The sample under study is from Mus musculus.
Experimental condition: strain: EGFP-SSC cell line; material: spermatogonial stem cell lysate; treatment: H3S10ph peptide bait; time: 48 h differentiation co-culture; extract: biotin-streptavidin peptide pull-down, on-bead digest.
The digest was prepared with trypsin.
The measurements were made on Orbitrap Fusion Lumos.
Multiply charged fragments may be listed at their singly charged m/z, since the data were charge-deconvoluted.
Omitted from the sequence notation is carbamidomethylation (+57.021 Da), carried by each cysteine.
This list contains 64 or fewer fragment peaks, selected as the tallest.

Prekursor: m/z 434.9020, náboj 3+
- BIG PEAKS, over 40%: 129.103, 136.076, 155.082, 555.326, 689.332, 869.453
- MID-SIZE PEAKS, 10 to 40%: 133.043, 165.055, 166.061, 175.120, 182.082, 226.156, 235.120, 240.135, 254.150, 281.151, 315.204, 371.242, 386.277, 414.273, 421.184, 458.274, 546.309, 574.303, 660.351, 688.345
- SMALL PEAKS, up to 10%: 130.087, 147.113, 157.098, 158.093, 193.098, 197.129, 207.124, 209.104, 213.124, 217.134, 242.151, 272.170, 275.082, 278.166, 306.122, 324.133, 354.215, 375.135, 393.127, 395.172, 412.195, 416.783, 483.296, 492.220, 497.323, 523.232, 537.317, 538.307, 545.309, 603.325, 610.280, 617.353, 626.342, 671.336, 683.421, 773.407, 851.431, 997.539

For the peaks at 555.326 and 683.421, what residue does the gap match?
A gap of 128.095 fits lysine (K), residue mass 128.095.

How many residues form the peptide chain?
It contains 12 residues.

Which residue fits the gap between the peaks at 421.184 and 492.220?
Subtraction gives 71.036, which matches the residue mass of alanine (A) (71.037).

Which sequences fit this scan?
1. PHADAQKPSPVR - almost certain, 99%

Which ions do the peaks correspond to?
mz,ion
158.093,y1-NH3
175.120,y1
207.124,a2
235.120,b2
278.166,y5(2+)
324.133,HAD internal
354.215,y3-NH3
371.242,y3
421.184,b4
458.274,y4
492.220,b5
537.317,y5-H2O
555.326,y5
603.325,y11(2+)
683.421,y6
997.539,y9

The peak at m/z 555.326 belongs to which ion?
The peak at m/z 555.326 belongs to y5, i.e. the last 5 residues (PSPVR), charge 1+.

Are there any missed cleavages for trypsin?
Missed sites: 0.

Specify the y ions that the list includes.
y1, y3, y4, y5, y6, y9 and y11.

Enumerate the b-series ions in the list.
b2, b4 and b5.